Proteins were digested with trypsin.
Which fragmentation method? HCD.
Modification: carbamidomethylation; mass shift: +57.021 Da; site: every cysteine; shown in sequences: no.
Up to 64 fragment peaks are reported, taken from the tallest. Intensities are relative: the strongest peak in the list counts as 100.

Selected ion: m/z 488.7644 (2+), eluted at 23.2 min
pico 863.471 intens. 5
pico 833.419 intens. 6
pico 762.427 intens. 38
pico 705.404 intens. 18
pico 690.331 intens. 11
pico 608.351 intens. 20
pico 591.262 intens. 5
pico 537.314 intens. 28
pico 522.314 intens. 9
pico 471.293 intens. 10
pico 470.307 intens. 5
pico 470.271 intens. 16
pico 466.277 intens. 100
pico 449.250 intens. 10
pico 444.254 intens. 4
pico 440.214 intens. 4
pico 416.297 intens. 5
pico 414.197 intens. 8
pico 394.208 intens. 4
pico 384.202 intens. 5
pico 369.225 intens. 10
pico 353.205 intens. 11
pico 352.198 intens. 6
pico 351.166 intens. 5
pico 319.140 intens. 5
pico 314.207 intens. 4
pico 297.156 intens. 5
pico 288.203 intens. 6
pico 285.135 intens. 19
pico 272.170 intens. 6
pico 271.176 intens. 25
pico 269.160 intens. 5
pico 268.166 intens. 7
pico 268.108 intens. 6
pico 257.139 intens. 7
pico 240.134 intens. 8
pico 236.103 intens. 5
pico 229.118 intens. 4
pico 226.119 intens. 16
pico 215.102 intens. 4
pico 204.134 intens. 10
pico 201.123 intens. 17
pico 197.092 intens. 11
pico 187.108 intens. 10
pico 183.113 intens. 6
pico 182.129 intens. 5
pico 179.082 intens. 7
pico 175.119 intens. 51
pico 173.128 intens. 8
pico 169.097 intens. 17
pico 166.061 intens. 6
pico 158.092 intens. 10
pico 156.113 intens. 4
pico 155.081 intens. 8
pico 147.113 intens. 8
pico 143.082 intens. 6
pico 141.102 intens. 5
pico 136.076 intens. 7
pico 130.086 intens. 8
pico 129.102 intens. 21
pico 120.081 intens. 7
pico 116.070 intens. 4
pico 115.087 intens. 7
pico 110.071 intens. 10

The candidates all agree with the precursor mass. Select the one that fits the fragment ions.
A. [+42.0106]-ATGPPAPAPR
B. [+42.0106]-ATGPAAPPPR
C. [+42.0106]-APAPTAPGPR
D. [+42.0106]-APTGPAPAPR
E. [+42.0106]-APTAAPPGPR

B - [+42.0106]-ATGPAAPPPR.

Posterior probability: 0.99
Assignments:
- 115.087: int(AA-CO)
- 141.102: int(PA-CO)
- 143.082: int(AA)
- 155.081: int(GP)
- 158.092: y1-NH3+
- 169.097: int(PA)
- 175.119: y1+
- 187.108: a2+
- 197.092: b2-H2O+
- 215.102: b2+
- 226.119: int(GPA)
- 240.134: int(PAA)
- 269.160: y5++
- 272.170: y2+
- 297.156: int(GPAA)
- 351.166: b4-H2O+
- 352.198: y3-NH3+
- 353.205: y7++
- 369.225: y3+
- 440.214: b5+
- 449.250: y4-NH3+
- 466.277: y4+
- 537.314: y5+
- 608.351: y6+
- 705.404: y7+
- 762.427: y8+
- 863.471: y9+